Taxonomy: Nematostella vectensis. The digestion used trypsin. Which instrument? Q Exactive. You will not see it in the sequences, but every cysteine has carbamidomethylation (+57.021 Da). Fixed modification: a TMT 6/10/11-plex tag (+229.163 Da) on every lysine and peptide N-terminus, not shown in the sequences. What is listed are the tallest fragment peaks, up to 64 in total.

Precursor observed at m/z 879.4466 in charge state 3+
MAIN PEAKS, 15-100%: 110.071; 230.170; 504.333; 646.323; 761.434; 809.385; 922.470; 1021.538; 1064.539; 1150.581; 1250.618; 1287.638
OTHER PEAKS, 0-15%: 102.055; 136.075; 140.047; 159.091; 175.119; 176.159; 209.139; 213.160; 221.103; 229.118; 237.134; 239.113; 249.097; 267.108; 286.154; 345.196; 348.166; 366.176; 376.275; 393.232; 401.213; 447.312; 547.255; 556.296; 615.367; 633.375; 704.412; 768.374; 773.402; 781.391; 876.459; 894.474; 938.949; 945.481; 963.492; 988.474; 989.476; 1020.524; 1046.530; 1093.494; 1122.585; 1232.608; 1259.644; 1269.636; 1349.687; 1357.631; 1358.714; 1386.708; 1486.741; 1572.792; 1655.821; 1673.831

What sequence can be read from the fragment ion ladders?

The precursor ion (m/z 879.4466, charge 3+) has a neutral mass of 2635.318 Da.

Beginning at water plus a proton (19.018), read the y ions from the C-terminus:
y1 376.275: +357.257 = K(+229.16)
y2 447.312: +71.037 = A
y3 504.333: +57.021 = G
y4 633.375: +129.042 = E
y5 704.412: +71.037 = A
y6 761.434: +57.022 = G
y7 876.459: +115.025 = D
y8 963.492: +87.033 = S
y9 1064.539: +101.047 = T
y10 1250.618: +186.079 = W
y11 1349.687: +99.069 = V
y12 1486.741: +137.054 = H
Subtracting the last y ion from MH+: 1149.58 = an unresolved gap

Reading from the N-terminal end, the b series starts at a proton (1.007):
b1 345.196: +344.189 = D with the terminal +229.16
b3 547.255: +202.059 = a mass that would fit A + M, or D + S
b4 646.323: +99.068 = V
b5 809.385: +163.062 = Y
b6 922.470: +113.085 = L/I
b7 1021.538: +99.068 = V
b8 1150.581: +129.043 = E
b9 1287.638: +137.057 = H
b10 1386.708: +99.070 = V
b11 1572.792: +186.084 = W
b12 1673.831: +101.039 = T

What the steps support is D<gap 202.059>VYLVEHVWTSDGAEGAK; they leave the rest open. Each L may be isoleucine.

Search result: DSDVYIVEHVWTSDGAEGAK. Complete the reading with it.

The gap of 202.059 is SD, calculated 202.059.
Peptide mass: 2635.317 Da (calculated).

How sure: 99%
Ion assignments: 110.07 imm. H, 1150.58 b(8), 922.47 b(6), 809.39 b(5), 1287.64 b(9), 761.43 y(6), 1250.62 y(10), 1021.54 b(7), 504.33 y(3), 1064.54 y(9), 230.17 intact tag, 646.32 b(4), 376.28 y(1), 963.49 y(8), 547.26 b(3), 1386.71 b(10), 136.08 imm. Y, 209.14 internal HV-CO, 633.38 y(4), 267.11 internal EH, 366.18 internal VEH, 1259.64 a(9), 876.46 y(7), 237.13 internal HV, 447.31 y(2), 1349.69 y(11), 1358.71 a(10), 345.20 b(1), 704.41 y(5), 229.12 internal VE, 249.10 internal EH-H2O, 1232.61 y(10)-H2O, 894.47 a(6), 781.39 a(5), 239.11 internal EH-CO, 1046.53 y(9)-H2O, 102.06 imm. E, 159.09 imm. W, 1673.83 b(12), 1122.59 a(8), 1655.82 b(12)-H2O, 615.37 y(4)-H2O, 1269.64 b(9)-H2O, 1486.74 y(12), 213.16 internal IV, 348.17 internal VEH-H2O, 1572.79 b(11), 286.15 internal VW, 945.48 y(8)-H2O